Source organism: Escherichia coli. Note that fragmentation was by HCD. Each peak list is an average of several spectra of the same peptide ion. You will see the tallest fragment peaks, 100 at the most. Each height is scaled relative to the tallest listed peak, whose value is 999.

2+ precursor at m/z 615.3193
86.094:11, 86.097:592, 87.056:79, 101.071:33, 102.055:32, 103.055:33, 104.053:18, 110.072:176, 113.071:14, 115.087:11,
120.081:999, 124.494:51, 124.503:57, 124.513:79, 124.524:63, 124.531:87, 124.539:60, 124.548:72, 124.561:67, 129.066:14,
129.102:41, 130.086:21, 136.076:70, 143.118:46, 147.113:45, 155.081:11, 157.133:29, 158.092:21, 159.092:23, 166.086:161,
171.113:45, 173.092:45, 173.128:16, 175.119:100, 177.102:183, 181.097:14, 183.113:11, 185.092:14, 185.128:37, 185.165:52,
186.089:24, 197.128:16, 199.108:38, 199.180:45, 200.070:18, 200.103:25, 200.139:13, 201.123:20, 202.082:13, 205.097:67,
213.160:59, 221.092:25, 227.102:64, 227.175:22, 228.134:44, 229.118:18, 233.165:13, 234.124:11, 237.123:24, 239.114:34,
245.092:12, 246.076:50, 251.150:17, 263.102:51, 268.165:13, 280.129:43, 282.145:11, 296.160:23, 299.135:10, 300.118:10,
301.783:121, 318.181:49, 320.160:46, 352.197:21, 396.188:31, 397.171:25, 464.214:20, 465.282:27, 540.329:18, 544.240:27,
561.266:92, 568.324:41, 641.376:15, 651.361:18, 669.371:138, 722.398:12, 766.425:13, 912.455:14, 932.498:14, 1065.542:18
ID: GFILHTPPSNF
Probability correct: 99%
Share of listed intensity explained: 62%
Bond coverage: 7 of 10
Taxon: Escherichia coli
Peak labels: [(120.081, "F immonium"), (86.097, "L/I immonium"), (177.102, "a2"), (110.072, "H immonium"), (166.086, "y1"), (669.371, "b6"), (561.266, "y5"), (87.056, "N immonium"), (205.097, "b2"), (263.102, "y2-NH3"), (318.181, "b3"), (171.113, "int TP-CO"), (199.180, "int IL-CO"), (280.129, "y2"), (568.324, "b5"), (199.108, "int TP"), (239.114, "int HT"), (396.188, "int PPSN"), (544.240, "y5-NH3"), (465.282, "int ILHT"), (296.160, "int TPP"), (227.175, "int IL"), (352.197, "int LHT"), (464.214, "y4"), (651.361, "b6-H2O"), (540.329, "a5"), (251.150, "int LH"), (641.376, "a6"), (912.455, "y8"), (185.092, "int PS"), (181.097, "int TP-H2O"), (932.498, "b9-H2O"), (766.425, "b7"), (202.082, "int SN"), (282.145, "int PPS"), (299.135, "int PSN")]